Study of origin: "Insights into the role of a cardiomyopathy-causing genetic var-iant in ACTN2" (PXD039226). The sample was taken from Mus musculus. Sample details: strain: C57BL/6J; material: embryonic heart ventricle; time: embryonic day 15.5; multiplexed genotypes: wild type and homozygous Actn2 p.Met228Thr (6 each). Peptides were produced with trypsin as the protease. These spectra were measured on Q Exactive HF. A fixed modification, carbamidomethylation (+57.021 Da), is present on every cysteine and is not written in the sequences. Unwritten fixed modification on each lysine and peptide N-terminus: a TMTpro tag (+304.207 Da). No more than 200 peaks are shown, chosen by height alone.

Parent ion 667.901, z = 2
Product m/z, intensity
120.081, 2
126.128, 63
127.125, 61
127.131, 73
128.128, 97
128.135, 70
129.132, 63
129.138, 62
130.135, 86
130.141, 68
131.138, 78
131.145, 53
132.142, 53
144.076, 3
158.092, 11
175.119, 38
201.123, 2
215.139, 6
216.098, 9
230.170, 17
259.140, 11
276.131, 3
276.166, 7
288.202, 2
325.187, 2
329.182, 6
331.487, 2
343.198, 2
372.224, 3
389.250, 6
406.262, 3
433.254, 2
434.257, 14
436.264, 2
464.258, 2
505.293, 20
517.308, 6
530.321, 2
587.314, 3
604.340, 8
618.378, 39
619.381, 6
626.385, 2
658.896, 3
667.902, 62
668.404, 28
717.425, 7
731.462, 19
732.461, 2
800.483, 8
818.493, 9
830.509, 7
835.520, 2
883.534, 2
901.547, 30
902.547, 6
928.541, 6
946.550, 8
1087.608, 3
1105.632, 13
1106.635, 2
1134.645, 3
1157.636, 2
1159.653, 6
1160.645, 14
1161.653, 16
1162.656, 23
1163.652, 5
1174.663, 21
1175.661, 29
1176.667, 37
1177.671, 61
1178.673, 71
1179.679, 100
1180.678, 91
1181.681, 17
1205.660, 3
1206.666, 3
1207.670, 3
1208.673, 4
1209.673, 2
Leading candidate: EALISQLTR (confidence 0.99)
Modifications: only the fixed ones; Molecular formula: C52[13C]7H104N14[15N]2O18; Theoretical neutral mass: 1333.7890 Da; Cleavages seen: 8 of 8; Observed mass: 1333.787 Da
Ion assignments: reporter ion at 126.128, reporter ion at 127.125, reporter ion at 127.131, reporter ion at 128.128, reporter ion at 128.135, reporter ion at 129.132, reporter ion at 129.138, reporter ion at 130.135, reporter ion at 130.141, reporter ion at 131.138, reporter ion at 131.145, reporter ion at 132.142, y1-NH3 at 158.092, y1 at 175.119, y2-NH3 at 259.140, y2 at 276.166, internal QLT-H2O at 325.187, internal ISQ at 329.182, internal QLT at 343.198, y3-NH3 at 372.224, y3 at 389.250, a1 at 406.262, b1 at 434.257, b2 at 505.293, y4 at 517.308, y5-NH3 at 587.314, y5 at 604.340, b3 at 618.378, b3 M+1 at 619.381, prec-H2O²⁺ at 658.896, prec²⁺ at 667.902, prec²⁺ M+1 at 668.404, y6 at 717.425, b4 at 731.462, b4 M+1 at 732.461, b5-H2O at 800.483, b5 at 818.493, y7 at 830.509, y8-H2O at 883.534, y8 at 901.547, y8 M+1 at 902.547, b6-H2O at 928.541, b6 at 946.550